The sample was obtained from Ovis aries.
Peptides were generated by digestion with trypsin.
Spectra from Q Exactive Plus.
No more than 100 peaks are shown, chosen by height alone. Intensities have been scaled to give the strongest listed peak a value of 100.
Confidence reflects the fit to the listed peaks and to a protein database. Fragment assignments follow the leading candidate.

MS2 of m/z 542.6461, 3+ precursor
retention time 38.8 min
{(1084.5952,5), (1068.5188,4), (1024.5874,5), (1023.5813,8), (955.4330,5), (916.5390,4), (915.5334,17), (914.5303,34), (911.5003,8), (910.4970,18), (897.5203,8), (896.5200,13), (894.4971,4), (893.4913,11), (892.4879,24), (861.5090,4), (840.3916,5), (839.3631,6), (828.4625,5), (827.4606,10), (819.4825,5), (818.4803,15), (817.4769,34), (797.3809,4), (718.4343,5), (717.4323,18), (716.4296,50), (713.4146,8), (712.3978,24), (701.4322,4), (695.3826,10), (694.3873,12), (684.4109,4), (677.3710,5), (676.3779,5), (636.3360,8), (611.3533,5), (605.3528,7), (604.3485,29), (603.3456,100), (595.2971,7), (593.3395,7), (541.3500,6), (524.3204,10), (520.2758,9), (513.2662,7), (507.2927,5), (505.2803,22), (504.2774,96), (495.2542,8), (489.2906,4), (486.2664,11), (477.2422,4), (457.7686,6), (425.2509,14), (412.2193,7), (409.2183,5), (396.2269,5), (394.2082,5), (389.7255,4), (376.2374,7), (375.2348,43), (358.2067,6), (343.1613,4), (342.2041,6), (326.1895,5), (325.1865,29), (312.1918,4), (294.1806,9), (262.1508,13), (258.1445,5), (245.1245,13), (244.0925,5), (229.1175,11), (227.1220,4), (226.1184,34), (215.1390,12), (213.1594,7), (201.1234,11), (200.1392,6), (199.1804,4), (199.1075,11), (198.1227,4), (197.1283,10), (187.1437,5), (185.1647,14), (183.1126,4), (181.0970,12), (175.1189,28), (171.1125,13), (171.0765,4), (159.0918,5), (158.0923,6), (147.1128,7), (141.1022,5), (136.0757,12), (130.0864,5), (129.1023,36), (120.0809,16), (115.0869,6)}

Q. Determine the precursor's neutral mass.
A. Result 1624.916 Da; calc: (m/z − 1.00728) × 3.

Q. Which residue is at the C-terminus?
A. It is arginine (R).

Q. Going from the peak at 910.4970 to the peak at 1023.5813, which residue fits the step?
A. Peak-to-peak difference 113.0843; matches leucine or isoleucine (L/I), residue mass 113.0841.

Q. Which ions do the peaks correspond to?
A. [(603.3456, "y5"), (504.2774, "y4"), (716.4296, "y6"), (375.2348, "y3"), (914.5303, "y8"), (226.1184, "internal PQ"), (817.4769, "y7"), (325.1865, "internal PQV"), (604.3485, "y5 M+1"), (175.1189, "y1"), (892.4879, "b9-H2O"), (712.3978, "b7"), (505.2803, "y4 M+1"), (717.4323, "y6 M+1"), (910.4970, "b9"), (915.5334, "y8 M+1"), (818.4803, "y7 M+1"), (185.1647, "internal LV-CO"), (425.2509, "b4"), (171.1125, "internal TP-CO"), (896.5200, "y8-H2O"), (245.1245, "y2-NH3"), (262.1508, "y2"), (215.1390, "internal TL"), (694.3873, "b7-H2O"), (181.0970, "internal TP-H2O"), (486.2664, "y4-H2O"), (229.1175, "internal VE"), (893.4913, "b9-H2O M+1"), (201.1234, "internal IS"), (199.1075, "internal TP"), (197.1283, "internal TL-H2O"), (524.3204, "b5"), (294.1806, "internal PTL-H2O"), (911.5003, "b9 M+1"), (1023.5813, "b10"), (897.5203, "y8-H2O M+1"), (376.2374, "y3 M+1"), (513.2662, "internal PQVST"), (412.2193, "internal PQVS"), (605.3528, "y5 M+2"), (213.1594, "internal LV"), (593.3395, "b6-H2O"), (200.1392, "b2"), (358.2067, "y3-NH3"), (158.0923, "y1-NH3"), (342.2041, "internal LVE"), (457.7686, "y8 2+"), (611.3533, "b6"), (1024.5874, "b10 M+1"), (507.2927, "b5-NH3"), (326.1895, "internal PQV M+1"), (1084.5952, "y10-H2O"), (396.2269, "b8-H2O 2+"), (819.4825, "y7 M+2"), (718.4343, "y6 M+2"), (187.1437, "internal TL-CO"), (227.1220, "internal PQ M+1"), (916.5390, "y8 M+2"), (183.1126, "b2-NH3"), (312.1918, "internal PTL"), (198.1227, "internal PQ-CO"), (894.4971, "b9-H2O M+2")]

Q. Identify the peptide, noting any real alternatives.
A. KAPQVSTPTLVEISR
Confidence: very high

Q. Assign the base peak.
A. It is y5 at m/z 603.3456: the last 5 residues (VEISR), charge 1+.

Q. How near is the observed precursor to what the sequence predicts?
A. A theoretical m/z of 542.6455 puts the error at +1.0 ppm.